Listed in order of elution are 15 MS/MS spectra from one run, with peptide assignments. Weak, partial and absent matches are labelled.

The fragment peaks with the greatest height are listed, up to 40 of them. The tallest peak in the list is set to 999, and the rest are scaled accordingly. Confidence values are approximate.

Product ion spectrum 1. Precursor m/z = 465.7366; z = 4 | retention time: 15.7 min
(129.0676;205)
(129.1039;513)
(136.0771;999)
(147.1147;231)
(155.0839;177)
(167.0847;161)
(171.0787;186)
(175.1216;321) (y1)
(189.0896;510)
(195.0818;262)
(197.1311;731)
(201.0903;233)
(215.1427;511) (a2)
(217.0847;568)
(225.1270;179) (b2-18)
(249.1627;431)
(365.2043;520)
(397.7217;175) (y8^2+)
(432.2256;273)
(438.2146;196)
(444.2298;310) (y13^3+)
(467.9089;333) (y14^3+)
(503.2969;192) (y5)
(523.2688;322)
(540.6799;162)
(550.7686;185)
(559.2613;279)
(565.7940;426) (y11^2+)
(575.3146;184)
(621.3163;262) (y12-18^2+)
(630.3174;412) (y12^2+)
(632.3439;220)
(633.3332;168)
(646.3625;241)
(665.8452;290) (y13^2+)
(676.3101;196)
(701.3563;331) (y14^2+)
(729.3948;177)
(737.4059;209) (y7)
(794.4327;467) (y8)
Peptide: ELSEAAEAQHGPHSAVAR (confidence 90%)
Organism: Homo sapiens; Residues the ladder does not order: E1-E4, A8-H10, P12-H13, S14-A17

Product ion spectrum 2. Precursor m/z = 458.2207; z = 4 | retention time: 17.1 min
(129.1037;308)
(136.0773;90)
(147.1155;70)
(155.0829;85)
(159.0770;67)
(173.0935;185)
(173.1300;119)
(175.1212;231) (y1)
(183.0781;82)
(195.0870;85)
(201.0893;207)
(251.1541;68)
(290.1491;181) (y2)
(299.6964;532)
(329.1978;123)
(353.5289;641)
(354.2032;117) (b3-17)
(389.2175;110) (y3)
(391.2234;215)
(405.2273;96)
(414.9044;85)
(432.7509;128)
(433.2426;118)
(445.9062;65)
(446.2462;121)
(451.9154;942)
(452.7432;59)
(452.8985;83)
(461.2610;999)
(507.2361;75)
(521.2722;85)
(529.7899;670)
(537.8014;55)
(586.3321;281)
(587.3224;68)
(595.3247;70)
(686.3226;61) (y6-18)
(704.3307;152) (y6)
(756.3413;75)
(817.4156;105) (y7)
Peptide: LKEC[Carbamidomethyl]EDTHLGEEVDR (confidence 90%)
Organism: Homo sapiens; Residues the ladder does not order: L1-H8, G10-E12

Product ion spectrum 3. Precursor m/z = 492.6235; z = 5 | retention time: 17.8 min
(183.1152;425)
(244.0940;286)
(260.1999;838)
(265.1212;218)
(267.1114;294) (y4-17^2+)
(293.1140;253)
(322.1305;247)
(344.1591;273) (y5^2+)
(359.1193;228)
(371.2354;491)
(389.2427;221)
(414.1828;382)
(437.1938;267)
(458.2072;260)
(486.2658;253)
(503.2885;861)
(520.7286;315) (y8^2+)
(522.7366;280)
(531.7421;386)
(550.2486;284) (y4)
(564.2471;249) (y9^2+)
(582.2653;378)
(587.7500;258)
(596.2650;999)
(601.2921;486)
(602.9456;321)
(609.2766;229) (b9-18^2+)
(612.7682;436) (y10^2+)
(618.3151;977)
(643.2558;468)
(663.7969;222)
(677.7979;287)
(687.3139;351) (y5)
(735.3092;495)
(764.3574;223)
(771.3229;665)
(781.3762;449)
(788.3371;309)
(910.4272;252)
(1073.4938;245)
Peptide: EVLWHC[Carbamidomethyl]HLC[Carbamidomethyl]PSSEHHQSC[Carbamidomethyl]R (confidence 90%)
Organism: Homo sapiens; Residues the ladder does not order: E1-C9, S12-H14, Q16-R19

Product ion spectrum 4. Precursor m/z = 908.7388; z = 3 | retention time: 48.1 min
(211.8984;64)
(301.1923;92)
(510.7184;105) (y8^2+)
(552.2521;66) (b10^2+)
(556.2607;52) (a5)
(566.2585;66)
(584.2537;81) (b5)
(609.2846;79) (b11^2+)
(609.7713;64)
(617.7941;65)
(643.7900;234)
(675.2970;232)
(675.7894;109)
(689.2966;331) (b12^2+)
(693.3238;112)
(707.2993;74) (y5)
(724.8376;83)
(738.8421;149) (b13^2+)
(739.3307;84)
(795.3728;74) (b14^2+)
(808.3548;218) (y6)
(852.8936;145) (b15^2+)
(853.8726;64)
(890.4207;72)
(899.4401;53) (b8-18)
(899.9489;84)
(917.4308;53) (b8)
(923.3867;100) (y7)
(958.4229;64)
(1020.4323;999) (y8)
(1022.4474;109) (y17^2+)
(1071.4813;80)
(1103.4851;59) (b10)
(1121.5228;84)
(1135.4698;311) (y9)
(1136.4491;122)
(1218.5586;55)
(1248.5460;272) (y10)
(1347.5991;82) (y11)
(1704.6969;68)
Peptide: MDLSHPVHADNC[Carbamidomethyl]VLDPDTGEC[Carbamidomethyl]WR (confidence 90%)
Organism: Homo sapiens; Residues the ladder does not order: M1-H5, V7-H8, A9-D10, G19-R23

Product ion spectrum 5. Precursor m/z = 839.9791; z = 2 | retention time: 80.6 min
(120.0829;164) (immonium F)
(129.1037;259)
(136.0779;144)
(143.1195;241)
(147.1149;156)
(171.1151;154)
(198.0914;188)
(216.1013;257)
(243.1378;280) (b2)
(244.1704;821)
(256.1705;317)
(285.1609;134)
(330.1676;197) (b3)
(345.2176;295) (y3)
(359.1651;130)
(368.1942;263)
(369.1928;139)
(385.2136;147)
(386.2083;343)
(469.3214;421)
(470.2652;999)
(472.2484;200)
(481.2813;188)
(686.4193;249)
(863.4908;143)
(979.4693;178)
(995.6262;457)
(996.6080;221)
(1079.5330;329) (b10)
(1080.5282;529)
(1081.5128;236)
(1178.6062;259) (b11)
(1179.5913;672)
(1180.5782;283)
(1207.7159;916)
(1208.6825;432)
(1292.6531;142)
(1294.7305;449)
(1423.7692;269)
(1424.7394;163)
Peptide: ELSFTKSSQAVRAVR (confidence 90%)
Organism: Homo sapiens; Residues the ladder does not order: E1-L2, F4-A10, A13-R15

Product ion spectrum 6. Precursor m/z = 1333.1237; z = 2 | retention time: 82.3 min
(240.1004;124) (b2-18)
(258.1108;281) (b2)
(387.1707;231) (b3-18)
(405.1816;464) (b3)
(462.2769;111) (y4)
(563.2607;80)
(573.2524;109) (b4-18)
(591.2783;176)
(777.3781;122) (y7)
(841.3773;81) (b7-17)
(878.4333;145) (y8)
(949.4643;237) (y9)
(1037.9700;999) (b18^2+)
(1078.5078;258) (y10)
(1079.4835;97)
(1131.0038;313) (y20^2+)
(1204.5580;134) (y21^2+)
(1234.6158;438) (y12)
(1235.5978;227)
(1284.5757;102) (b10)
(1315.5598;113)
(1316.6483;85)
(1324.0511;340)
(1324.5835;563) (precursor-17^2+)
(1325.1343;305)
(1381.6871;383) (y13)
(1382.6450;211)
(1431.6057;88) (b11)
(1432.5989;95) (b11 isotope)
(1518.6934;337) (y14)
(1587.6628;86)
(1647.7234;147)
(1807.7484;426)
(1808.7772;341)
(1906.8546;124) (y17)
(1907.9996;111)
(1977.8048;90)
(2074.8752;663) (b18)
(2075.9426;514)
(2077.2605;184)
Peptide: EQFWPAVC[Carbamidomethyl]EHFGVEATGEESSIR (confidence 90%)
Organism: Homo sapiens; Residues the ladder does not order: E1-Q2, W4-A6, V7-E9, G12-V13, G17-E18, S20-R23

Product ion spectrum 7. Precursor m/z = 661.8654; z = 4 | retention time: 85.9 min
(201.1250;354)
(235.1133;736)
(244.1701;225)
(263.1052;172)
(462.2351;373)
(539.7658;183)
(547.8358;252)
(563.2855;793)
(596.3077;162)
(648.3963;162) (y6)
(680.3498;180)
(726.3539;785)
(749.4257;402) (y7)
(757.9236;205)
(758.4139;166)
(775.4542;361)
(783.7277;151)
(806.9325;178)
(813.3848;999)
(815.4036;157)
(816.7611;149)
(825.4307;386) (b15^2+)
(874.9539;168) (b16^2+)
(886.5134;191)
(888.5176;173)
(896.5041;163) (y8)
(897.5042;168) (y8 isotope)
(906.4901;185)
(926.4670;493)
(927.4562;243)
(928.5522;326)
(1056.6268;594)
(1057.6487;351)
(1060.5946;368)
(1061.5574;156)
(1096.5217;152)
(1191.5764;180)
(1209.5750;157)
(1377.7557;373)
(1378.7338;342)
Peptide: KQLDSTIGIHPVC[Carbamidomethyl]AEVFTTLSVTK (confidence 60%); else none of these (confidence 40%)

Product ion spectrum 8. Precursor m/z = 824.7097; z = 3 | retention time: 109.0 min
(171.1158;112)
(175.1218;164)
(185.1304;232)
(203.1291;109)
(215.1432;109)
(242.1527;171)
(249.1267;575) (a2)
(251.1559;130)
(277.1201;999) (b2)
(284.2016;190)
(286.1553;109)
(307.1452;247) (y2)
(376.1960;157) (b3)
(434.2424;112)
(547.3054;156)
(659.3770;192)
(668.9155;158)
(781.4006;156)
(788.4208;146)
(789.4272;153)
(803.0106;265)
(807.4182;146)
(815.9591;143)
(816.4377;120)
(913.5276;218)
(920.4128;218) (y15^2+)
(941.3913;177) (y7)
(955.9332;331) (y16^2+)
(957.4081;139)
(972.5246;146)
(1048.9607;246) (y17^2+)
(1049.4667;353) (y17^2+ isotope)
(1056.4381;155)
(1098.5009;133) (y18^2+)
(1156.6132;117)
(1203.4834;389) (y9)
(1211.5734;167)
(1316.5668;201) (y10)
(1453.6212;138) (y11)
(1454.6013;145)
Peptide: FEVWASADLHIFDC[Carbamidomethyl]NC[Carbamidomethyl]SIC[Carbamidomethyl]K (confidence 90%)
Organism: Homo sapiens; Residues the ladder does not order: F1-E2, S6-L9, F12-D13, C14-I18, C19-K20

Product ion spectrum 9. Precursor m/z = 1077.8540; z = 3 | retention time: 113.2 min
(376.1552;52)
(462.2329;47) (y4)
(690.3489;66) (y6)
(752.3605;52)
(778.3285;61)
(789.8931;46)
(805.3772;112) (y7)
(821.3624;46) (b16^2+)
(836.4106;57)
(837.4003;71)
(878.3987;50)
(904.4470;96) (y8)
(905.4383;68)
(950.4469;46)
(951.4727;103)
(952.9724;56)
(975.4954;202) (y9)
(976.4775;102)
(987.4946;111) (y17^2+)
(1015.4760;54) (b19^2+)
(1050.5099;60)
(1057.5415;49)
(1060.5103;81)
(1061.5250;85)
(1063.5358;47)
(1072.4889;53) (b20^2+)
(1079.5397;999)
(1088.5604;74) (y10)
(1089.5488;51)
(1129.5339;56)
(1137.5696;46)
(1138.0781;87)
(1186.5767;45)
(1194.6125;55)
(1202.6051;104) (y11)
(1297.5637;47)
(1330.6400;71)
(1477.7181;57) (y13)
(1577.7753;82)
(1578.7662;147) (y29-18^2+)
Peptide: GSTPSMSTITHSAHMDIFQNLAVDLDTEGR (confidence 90%)
Organism: Homo sapiens; Residues the ladder does not order: G1-A13, H14-D16, F18-Q19, L25-D26, T27-R30

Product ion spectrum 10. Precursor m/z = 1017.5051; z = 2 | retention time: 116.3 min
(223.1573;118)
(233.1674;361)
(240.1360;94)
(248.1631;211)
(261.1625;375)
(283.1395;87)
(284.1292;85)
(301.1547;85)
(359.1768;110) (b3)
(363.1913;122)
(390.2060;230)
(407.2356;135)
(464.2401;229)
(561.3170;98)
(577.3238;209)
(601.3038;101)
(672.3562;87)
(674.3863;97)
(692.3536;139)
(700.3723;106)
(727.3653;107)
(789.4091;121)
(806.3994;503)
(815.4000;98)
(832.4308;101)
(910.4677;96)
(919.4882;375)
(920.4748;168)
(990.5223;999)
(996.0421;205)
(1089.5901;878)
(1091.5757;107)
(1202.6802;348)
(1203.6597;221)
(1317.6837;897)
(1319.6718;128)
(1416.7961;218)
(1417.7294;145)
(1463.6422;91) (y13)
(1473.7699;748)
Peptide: NMLLVMDTAEIFHSADAR (confidence 60%); else none of these (confidence 40%)

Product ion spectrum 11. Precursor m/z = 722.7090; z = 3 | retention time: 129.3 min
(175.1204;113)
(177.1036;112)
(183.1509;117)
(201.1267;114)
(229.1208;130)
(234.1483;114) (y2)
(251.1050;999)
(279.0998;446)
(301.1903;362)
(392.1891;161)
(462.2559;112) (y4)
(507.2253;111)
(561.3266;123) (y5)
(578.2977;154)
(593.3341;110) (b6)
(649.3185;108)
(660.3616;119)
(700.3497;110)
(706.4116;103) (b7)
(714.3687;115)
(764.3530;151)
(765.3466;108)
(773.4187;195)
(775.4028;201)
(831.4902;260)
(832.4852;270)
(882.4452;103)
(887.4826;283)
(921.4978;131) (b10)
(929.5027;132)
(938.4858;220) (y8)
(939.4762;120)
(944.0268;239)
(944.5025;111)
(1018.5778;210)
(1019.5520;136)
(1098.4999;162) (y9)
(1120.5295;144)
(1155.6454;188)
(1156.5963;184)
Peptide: APEVPVISGAFC[Carbamidomethyl]YDVVLDSK (confidence 90%)
Organism: Homo sapiens; Residues the ladder does not order: A1-V6, S8-A10, Y13-V15, L17-D18, S19-K20

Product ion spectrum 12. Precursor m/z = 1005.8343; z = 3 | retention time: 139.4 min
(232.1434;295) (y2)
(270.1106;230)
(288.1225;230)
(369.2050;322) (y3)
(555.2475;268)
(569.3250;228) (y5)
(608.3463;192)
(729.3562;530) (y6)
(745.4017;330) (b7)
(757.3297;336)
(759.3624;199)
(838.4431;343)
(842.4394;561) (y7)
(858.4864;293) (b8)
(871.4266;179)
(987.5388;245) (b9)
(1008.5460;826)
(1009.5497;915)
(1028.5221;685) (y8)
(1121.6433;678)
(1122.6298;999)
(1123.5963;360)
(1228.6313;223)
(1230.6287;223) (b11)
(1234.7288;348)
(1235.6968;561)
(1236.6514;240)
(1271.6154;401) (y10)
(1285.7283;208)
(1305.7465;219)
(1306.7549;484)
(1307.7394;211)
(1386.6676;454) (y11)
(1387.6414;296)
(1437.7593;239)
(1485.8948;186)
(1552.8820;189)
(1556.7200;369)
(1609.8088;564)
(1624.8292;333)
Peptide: KGDIMTVLEQDTQGLDGWWLC[Carbamidomethyl]SLHGR (confidence 90%)
Organism: Homo sapiens; Residues the ladder does not order: K1-V7, Q10-D11, T12-L15, G17-W18, S22-L23, G25-R26
Likely also present: EGTIGDMAILGITESFQVK (2+), giving b3 = 288.1225, y5 = 608.3463, y7 = 838.4431, y9 = 1008.5460

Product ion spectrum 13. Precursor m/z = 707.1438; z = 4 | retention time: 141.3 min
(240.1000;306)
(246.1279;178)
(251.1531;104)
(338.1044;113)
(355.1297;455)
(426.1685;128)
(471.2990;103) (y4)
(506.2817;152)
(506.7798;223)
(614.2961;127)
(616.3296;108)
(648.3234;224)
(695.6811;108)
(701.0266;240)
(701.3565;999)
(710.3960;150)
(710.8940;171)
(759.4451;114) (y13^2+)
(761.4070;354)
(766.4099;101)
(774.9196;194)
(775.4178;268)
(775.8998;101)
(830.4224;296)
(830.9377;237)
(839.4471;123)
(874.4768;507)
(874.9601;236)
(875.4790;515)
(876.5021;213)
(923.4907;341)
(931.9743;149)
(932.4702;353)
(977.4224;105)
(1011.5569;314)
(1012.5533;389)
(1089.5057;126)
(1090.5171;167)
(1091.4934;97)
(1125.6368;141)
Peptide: KHIQDAPEEFISELAEYLIKPLNK (confidence 60%); else none of these (confidence 40%)

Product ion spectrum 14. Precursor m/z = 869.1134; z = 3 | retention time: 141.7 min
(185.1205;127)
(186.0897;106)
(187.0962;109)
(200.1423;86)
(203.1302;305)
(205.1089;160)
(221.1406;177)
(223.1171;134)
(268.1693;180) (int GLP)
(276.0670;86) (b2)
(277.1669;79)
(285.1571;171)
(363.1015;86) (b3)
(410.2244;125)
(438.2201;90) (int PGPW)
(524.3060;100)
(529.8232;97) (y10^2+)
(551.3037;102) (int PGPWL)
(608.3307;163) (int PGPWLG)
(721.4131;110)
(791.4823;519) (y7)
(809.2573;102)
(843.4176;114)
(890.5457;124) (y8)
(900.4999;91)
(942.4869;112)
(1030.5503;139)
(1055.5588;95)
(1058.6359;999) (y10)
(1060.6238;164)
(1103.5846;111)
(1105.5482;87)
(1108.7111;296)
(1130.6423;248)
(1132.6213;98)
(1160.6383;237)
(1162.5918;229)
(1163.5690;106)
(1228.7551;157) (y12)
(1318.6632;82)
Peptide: C[Carbamidomethyl]DSMTMTPGPWLGLPAVPAVTLYK (confidence 60%); else none of these (confidence 40%)

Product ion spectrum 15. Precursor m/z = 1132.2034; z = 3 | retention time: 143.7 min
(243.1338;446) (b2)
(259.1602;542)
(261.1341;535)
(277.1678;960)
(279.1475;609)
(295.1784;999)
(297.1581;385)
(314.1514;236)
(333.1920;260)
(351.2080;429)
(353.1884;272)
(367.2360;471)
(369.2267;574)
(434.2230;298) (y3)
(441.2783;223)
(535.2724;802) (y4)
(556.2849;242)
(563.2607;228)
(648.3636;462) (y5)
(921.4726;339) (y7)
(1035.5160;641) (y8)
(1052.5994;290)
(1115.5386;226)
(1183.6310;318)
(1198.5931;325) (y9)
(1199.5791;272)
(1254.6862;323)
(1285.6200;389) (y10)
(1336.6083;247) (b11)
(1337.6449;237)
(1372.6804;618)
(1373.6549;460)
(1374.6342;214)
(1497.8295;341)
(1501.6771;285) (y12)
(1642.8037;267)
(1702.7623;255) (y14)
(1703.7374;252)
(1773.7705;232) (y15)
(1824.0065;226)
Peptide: ELMTSIC[Carbamidomethyl]DC[Carbamidomethyl]LLATLANSESSYNC[Carbamidomethyl]LLTC[Carbamidomethyl]VR (confidence 90%)
Organism: Homo sapiens; Residues the ladder does not order: E1-L2, M3-L11, A12-L14, N16-S17, E18-S19, C23-L24, C27-R29

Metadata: Sample organism: Homo sapiens. Recorded for this sample: strain: HK-2; material: cells. The digest was prepared with trypsin. For these measurements the instrument was Q Exactive and fragmentation was done by HCD.